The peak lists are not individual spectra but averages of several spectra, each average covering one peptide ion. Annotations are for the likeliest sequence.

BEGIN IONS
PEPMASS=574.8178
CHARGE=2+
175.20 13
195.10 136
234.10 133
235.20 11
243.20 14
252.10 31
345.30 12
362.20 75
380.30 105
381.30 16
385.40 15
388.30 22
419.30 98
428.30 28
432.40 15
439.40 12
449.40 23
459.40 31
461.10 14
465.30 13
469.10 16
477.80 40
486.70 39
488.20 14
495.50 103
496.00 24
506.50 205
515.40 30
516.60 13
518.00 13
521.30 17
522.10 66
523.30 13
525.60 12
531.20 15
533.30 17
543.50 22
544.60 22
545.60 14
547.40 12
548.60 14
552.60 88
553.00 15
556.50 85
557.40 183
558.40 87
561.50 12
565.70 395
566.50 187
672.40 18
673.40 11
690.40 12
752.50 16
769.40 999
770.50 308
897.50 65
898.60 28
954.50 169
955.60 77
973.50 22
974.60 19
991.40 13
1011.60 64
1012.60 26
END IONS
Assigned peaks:
* 388.30 = y4
* 769.40 = y8
* 897.50 = y9
* 954.50 = y10
* 477.80 = y10++
* 1011.60 = y11
* 506.50 = y11++
* 195.10 = b2
* 252.10 = b3
* 380.30 = b4
* 234.10 = b3-H2O
* 362.20 = b4-H2O
* 565.70 = p-H2O++
* 381.30 = b4 iso1
* 770.50 = y8 iso1
* 898.60 = y9 iso1
* 955.60 = y10 iso1
* 1012.60 = y11 iso1
Matches:
- HGGKPVNAGVGR	very strong, 99%
Mods: none
Formula: C48H81N19O14
Bonds covered: 5 of 11

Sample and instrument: Taxon: Rattus norvegicus. Peptide fragmentation: CID. Fragments were measured at unit resolution, so match them within 0.5 m/z.